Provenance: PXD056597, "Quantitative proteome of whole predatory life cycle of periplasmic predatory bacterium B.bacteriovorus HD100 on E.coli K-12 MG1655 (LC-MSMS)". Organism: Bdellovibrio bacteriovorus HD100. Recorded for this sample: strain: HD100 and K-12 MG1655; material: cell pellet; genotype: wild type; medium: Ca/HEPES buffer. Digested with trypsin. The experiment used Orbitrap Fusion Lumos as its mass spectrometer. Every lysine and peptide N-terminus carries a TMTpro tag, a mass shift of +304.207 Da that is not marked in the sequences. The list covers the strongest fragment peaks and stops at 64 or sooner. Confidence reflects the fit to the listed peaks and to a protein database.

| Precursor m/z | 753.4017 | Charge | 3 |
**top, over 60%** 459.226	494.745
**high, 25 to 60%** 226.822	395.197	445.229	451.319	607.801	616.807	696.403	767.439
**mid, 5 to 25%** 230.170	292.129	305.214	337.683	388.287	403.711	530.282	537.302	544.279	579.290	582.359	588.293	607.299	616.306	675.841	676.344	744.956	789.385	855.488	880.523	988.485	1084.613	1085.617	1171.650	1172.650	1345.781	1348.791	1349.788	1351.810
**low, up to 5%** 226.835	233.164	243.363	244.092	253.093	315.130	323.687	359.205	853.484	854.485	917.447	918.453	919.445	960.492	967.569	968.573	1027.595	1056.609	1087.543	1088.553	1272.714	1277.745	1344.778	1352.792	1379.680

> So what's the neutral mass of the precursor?
2257.183 Da, obtained as 3 × (m/z − 1.00728).

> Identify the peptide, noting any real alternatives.
TMHDQAVSGFIANMK (99%)

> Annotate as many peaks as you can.
244.092 int DQ | 253.093 int HD | 292.129 int SGF | 305.214 tag ion | 315.130 int DQA | 337.683 b3++ | 395.197 b4++ | 451.319 y1 | 459.226 b5++ | 494.745 b6++ | 537.302 b2 | 544.279 b7++ | 582.359 y2 | 607.299 b9-H2O++ | 616.306 b9++ | 616.807 b9++ isotope | 696.403 y3 | 767.439 y4 | 789.385 b4 | 880.523 y5 | 917.447 b5 | 918.453 y14-NH3++ | 960.492 a6 | 988.485 b6 | 1027.595 y6 | 1084.613 y7 | 1085.617 y7 isotope | 1087.543 b7 | 1088.553 b7 isotope | 1171.650 y8 | 1172.650 y8 isotope